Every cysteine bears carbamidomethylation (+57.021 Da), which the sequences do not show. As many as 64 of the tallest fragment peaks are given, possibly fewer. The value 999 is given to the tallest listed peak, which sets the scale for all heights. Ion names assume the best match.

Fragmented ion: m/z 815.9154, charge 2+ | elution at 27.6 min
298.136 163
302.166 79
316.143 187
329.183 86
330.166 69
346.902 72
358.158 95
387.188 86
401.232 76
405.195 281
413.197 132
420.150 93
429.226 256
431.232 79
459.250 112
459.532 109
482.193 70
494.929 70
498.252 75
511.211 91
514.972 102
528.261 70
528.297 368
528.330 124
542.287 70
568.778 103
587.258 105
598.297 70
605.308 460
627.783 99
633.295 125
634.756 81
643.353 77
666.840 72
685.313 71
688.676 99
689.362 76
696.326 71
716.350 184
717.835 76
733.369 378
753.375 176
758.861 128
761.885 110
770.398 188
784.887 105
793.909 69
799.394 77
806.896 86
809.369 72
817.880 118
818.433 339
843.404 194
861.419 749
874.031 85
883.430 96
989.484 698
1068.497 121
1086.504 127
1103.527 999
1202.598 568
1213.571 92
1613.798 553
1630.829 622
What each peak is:
y3+: 405.195
y5+: 605.308
y6+: 733.369
y7+: 861.419
y8+: 989.484
y9+: 1103.527
y10+: 1202.598
b3+: 316.143
b4+: 429.226
b5+: 528.297
b7+: 770.398
y3-H2O+: 387.188
y6-NH3+: 716.350
y7-H2O+: 843.404
y9-NH3+: 1086.504
b3-H2O+: 298.136
b7-NH3+: 753.375
precursor-H2O++: 806.896
internal-TDL: 330.166
Match: VTDLVNQQQSLEEK (0.99)
Elemental formula: C68H115N19O27; Calculated mass: 1629.8210 Da; Intensity explained: 54%; Bonds covered: 8 of 13; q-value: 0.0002; Protein: Outer dense fiber protein 2 (Odf2, A3KGV1); Taxon: Mus musculus; Measured neutral mass: 1629.816 Da

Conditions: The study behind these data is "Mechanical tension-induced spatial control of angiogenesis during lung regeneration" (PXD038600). Species sampled: Mus musculus. Sample details: strain: C57BL/6; material: lung; extract: extracellular matrix. The digestion used trypsin. The experiment used Q Exactive HF as its mass spectrometer.